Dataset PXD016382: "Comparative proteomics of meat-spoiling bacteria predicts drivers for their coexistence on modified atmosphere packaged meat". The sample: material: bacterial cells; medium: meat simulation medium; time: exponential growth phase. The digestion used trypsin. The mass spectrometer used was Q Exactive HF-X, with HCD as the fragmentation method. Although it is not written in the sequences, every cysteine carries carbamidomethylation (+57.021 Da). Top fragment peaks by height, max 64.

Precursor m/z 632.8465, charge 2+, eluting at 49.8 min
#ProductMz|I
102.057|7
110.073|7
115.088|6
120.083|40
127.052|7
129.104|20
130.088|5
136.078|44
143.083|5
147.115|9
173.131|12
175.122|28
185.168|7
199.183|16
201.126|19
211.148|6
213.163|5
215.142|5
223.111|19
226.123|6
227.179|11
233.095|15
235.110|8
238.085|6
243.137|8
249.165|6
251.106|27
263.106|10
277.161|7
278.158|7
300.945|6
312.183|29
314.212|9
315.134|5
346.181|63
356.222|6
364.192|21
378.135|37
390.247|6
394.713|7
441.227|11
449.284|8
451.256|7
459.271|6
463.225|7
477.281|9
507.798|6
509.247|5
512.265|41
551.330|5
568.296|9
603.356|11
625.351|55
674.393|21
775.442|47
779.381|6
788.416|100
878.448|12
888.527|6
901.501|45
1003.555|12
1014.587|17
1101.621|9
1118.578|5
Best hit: YSLLYLAEHR, probability 99%
Modified residues: none
Precursor error: +13.6 ppm
Bond coverage: 9 of 9
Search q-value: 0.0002
Precursor neutral mass: 1263.678 Da
Peak labels:
m/z 102.057: imm. E
m/z 110.073: imm. H
m/z 136.078: imm. Y
m/z 173.131: int SL-28
m/z 175.122: y1
m/z 199.183: int LL-28
m/z 201.126: int SL
m/z 223.111: a2
m/z 227.179: int LL
m/z 233.095: b2-18
m/z 249.165: int LY-28
m/z 251.106: b2
m/z 277.161: int LY
m/z 312.183: y2
m/z 314.212: int SLL
m/z 346.181: b3-18
m/z 364.192: b3
m/z 390.247: int LLY
m/z 394.713: y6^2+
m/z 441.227: y3
m/z 449.284: a4
m/z 451.256: y7^2+
m/z 459.271: b4-18
m/z 477.281: b4
m/z 507.798: y8^2+
m/z 512.265: y4
m/z 625.351: y5
m/z 788.416: y6
m/z 901.501: y7
m/z 1014.587: y8
m/z 1101.621: y9
Apparently also in the isolation window: FDDITASLVER [z=2] - b2 263.106, b3 378.135, y5 603.356, y6 674.393, y7 775.442, y8 888.527, y9 1003.555, y10 1118.578